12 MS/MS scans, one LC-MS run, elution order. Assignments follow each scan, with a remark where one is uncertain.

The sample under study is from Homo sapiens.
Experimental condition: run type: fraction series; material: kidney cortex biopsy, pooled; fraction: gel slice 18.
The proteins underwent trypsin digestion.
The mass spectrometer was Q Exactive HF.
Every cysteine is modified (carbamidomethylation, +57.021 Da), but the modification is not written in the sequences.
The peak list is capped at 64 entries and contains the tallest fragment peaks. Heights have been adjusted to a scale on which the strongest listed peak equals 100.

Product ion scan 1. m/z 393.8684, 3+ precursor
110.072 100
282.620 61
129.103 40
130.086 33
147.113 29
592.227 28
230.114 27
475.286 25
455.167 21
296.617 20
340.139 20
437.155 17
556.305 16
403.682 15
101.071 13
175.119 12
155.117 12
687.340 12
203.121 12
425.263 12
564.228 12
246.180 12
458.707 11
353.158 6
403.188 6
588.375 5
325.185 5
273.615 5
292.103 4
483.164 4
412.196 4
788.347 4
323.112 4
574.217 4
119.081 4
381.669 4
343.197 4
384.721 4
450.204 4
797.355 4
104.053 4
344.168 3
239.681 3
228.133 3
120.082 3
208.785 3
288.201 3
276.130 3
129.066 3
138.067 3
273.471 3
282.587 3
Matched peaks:
* 147.113 = y1
* 246.180 = y2
* 475.286 = y4
* 588.375 = y5
* 340.139 = b2
* 455.167 = b3
* 592.227 = b4
* 296.617 = b4++
* 353.158 = b5++
* 403.682 = b6++
* 129.103 = y1-H2O
* 130.086 = y1-NH3
* 437.155 = b3-H2O
* 574.217 = b4-H2O
* 788.347 = b6-H2O
* 458.707 = b7-H2O++
* 564.228 = a4
* 228.133 = int(QV)
* 230.114 = int(TQ)
* 325.185 = int(LTQ-H2O)
* 343.197 = int(LTQ)
* 101.071 = immonium Q
* 110.072 = immonium H
Potential peptides:
1. HW(+15.99)DHLTQVK | 75%
2. something unlisted | 25%

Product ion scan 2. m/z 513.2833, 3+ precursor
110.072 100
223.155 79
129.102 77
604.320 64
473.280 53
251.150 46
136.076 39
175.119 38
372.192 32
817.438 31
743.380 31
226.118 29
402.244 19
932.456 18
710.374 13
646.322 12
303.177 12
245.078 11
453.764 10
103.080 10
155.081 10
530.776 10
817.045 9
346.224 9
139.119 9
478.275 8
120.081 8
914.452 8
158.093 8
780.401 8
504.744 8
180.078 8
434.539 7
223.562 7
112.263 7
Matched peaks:
* 175.119 = y1
* 303.177 = y3
* 402.244 = y4
* 473.280 = y5
* 604.320 = y6
* 817.438 = y9
* 932.456 = y10
* 530.776 = y11++
* 251.150 = b2
* 478.275 = b4
* 158.093 = y1-NH3
* 743.380 = y8-NH3
* 372.192 = y8-NH3++
* 346.224 = b3-H2O
* 223.155 = a2
* 110.072 = immonium H
Potential peptides:
1. HILNKN(+0.98)GGVMAVGAR | 90%
Monoisotopic mass: 1536.8195 Da
Species: Homo sapiens

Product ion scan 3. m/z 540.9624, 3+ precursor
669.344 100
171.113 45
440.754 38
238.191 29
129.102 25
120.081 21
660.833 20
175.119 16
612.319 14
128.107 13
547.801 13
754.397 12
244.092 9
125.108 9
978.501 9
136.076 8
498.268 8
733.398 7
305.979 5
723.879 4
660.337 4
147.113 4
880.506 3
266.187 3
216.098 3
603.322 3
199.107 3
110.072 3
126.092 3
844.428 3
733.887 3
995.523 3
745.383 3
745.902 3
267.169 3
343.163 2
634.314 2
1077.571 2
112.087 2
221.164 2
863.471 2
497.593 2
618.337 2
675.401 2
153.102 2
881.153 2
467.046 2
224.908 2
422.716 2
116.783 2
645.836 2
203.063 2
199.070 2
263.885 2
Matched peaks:
* 175.119 = y1
* 880.506 = y7
* 440.754 = y7++
* 995.523 = y8
* 498.268 = y8++
* 547.801 = y9++
* 612.319 = y10++
* 669.344 = y11++
* 733.398 = y12++
* 645.836 = b11++
* 723.879 = b12++
* 675.401 = y5-NH3
* 863.471 = y7-NH3
* 978.501 = y8-NH3
* 1077.571 = y9-NH3
* 603.322 = y10-H2O++
* 660.337 = y11-H2O++
* 660.833 = y11-NH3++
* 266.187 = b2-H2O
* 267.169 = b2-NH3
* 128.107 = a1
* 216.098 = int(NE-CO)
* 244.092 = int(NE)
* 343.163 = int(NEV)
* 112.087 = immonium R-NH3
* 120.081 = immonium F
Potential peptides:
1. (+42.01)-IKNEVDSTLTFRR | 80%
2. IK(+42.01)NEVDSTLTFRR | 5%
Localization is not certain.
Species: Homo sapiens

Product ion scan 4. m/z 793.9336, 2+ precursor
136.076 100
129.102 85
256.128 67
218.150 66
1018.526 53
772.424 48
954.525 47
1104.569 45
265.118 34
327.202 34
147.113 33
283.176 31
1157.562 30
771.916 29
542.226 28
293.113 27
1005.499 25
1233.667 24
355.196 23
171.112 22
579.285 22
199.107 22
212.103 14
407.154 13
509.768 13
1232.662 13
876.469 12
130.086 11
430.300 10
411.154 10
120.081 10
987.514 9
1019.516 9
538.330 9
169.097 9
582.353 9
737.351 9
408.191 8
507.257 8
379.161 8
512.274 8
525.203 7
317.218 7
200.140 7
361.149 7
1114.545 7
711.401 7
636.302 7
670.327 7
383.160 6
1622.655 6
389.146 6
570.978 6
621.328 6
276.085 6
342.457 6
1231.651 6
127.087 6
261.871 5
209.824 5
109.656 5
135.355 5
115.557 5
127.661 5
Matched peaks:
* 147.113 = y1
* 218.150 = y2
* 317.218 = y3
* 430.300 = y4
* 876.469 = y8
* 1005.499 = y9
* 1104.569 = y10
* 1232.662 = y11
* 199.107 = b2
* 256.128 = b3
* 355.196 = b4
* 582.353 = b6
* 711.401 = b7
* 1157.562 = b11
* 579.285 = b11++
* 129.102 = y1-H2O
* 130.086 = y1-NH3
* 200.140 = y2-H2O
* 171.112 = a2
* 327.202 = a4
Potential peptides:
1. (+26.02)-TAGVKVETTEDLVAK | 85%
2. something unlisted | 15%
Monoisotopic mass: 1585.8563 Da
Species: Homo sapiens

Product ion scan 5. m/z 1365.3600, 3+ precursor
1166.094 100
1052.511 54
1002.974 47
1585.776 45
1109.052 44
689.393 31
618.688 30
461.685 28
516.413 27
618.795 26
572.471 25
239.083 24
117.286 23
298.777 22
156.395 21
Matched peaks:
* 689.393 = y6
* 1002.974 = b19++
* 1052.511 = b20++
* 1109.052 = b21++
* 1585.776 = b31-NH3++
Potential peptides:
1. VAVNGVQLHYQQTGEGDHAVLLLPGM(+15.99)LGSGETDFGPQLK as its M+2 isotope | 55%
2. something unlisted | 45%

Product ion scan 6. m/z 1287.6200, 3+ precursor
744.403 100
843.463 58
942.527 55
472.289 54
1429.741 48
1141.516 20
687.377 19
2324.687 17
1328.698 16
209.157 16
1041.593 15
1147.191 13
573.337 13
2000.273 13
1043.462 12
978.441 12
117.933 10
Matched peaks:
* 472.289 = y4
* 573.337 = y5
* 687.377 = y7
* 744.403 = y8
* 843.463 = y9
Potential peptides:
1. LGEPEDSLGIVSFLCSEDASYLTGETVM(+15.99)VGGGTPSRL as its M+1 isotope | 60%
2. something unlisted | 40%

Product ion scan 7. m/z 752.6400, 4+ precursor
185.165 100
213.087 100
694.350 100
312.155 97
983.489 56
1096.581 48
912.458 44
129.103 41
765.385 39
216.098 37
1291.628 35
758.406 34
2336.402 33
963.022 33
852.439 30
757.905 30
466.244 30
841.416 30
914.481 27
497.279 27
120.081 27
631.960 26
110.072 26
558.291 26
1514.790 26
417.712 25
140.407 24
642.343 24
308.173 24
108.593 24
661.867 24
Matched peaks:
* 841.416 = y7
* 912.458 = y8
* 983.489 = y9
* 1096.581 = y10
* 1514.790 = y14
* 757.905 = y14++
* 914.481 = y17++
* 963.022 = y18++
* 642.343 = y18+++
* 308.173 = b3
* 466.244 = b5
* 694.350 = b7
* 765.385 = b8
* 129.103 = y1-H2O
* 417.712 = b9-H2O++
* 213.087 = int(PD)
* 216.098 = int(SQ)
* 312.155 = int(PDV)
* 558.291 = int(PDVVF)
* 110.072 = immonium H
* 120.081 = immonium F
* 758.406 = y14++ 13C
Potential peptides:
1. GIHSAIDASQTPDVVFASILAAFSKATCK as its M+2 isotope | 80%
2. GIHSAIDASQ(+0.98)TPDVVFASILAAFSKATCK as its M+1 isotope | 10%
The 1 Da shift has two readings: isotope or deamidation.
Species: Homo sapiens

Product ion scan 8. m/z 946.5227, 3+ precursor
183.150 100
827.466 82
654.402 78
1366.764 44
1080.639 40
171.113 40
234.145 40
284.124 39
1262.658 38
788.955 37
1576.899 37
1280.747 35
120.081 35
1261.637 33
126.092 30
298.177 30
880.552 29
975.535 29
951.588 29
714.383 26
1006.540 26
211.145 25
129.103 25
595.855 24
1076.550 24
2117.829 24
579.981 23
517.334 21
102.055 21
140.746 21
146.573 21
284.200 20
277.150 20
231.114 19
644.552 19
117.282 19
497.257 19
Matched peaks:
* 234.145 = y2
* 517.334 = y5
* 654.402 = y6
* 880.552 = y8
* 951.588 = y9
* 1080.639 = y10
* 1366.764 = y13
* 1576.899 = y15
* 788.955 = y15++
* 171.113 = b1
* 714.383 = b6
* 827.466 = b7
* 1261.637 = b11
* 129.103 = y1-H2O
* 595.855 = y11-H2O++
* 183.150 = int(PI-CO)
* 211.145 = int(PI)
* 284.124 = int(GEP)
* 298.177 = int(PIS)
* 102.055 = immonium E
* 120.081 = immonium F
Potential peptides:
1. (+42.01)-KVALEMLFTGEPISAQEALLHGLLSK | 40%
2. something unlisted | 60%

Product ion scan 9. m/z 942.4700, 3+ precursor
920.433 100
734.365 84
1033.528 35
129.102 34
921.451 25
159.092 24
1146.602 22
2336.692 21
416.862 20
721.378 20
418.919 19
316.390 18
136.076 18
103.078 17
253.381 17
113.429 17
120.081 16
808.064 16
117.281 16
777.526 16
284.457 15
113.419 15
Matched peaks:
* 734.365 = y5
* 920.433 = y6
* 1033.528 = y7
* 1146.602 = y8
* 721.378 = b7-H2O
* 120.081 = immonium F
* 136.076 = immonium Y
* 159.092 = immonium W
Potential peptides:
1. KTTFFGGNSISM(+15.99)IDYLIWPWFER as its M+1 isotope | 55%
2. something unlisted | 45%

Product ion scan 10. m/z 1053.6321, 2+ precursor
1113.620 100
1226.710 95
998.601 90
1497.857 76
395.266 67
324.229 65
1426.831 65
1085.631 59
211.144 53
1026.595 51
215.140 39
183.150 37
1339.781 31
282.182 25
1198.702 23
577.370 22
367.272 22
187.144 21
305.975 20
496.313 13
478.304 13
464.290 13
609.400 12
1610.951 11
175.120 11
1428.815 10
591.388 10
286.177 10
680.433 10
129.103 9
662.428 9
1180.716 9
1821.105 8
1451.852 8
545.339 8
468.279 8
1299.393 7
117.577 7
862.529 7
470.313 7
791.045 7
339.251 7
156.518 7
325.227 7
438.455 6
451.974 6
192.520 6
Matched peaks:
* 175.120 = y1
* 545.339 = y5
* 998.601 = y10
* 1113.620 = y11
* 1226.710 = y12
* 1339.781 = y13
* 1426.831 = y14
* 1497.857 = y15
* 1610.951 = y16
* 862.529 = y17++
* 1821.105 = y18
* 215.140 = b2
* 286.177 = b3
* 496.313 = b5
* 609.400 = b6
* 680.433 = b7
* 478.304 = b5-H2O
* 591.388 = b6-H2O
* 662.428 = b7-H2O
* 187.144 = a2
* 183.150 = int(PL-CO)
* 211.144 = int(PL)
* 282.182 = int(LAP)
* 324.229 = int(PLL)
* 395.266 = int(LAPL)
Potential peptides:
1. TLAPLLASLLS(+27.99)PGSVLVLSAR | 40%
2. TLAPLLASLLSPGS(+27.99)VLVLSAR | 40%
3. something unlisted | 20%
Localization is not certain.

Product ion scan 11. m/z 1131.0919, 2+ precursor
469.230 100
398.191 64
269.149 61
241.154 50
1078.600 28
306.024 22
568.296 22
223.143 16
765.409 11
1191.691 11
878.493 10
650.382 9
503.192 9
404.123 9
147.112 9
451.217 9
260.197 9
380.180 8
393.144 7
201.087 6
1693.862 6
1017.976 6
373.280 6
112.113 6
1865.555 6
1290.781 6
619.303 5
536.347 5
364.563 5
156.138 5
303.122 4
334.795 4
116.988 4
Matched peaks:
* 147.112 = y1
* 260.197 = y2
* 373.280 = y3
* 536.347 = y4
* 650.382 = y5
* 765.409 = y6
* 878.493 = y7
* 1078.600 = y9
* 1191.691 = y10
* 1290.781 = y11
* 1693.862 = y14
* 269.149 = b2
* 398.191 = b3
* 469.230 = b4
* 568.296 = b5
* 380.180 = b3-H2O
* 451.217 = b4-H2O
* 241.154 = a2
* 201.087 = int(EA)
* 404.123 = int(CQD)
* 503.192 = int(VCQD)
Potential peptides:
1. (+26.02)-ELEAVCQDVLSLLDNYLIK | 90%
Monoisotopic mass: 2260.1661 Da
Species: Homo sapiens

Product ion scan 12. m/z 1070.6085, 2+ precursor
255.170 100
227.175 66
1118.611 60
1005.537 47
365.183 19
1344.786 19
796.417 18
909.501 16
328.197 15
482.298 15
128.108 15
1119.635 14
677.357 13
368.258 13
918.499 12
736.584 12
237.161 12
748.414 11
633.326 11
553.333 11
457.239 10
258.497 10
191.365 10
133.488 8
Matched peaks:
* 365.183 = y3
* 677.357 = y6
* 748.414 = y7
* 918.499 = y9
* 1005.537 = y10
* 1118.611 = y11
* 1344.786 = y13
* 255.170 = b2
* 368.258 = b3
* 482.298 = b5
* 553.333 = b6
* 796.417 = b9
* 909.501 = b10
* 237.161 = b2-H2O
* 128.108 = a1
* 227.175 = a2
Potential peptides:
1. (+42.01)-LVIGGAGGELIISAVAQAIMSK | 90%
Monoisotopic mass: 2139.1973 Da
Species: Homo sapiens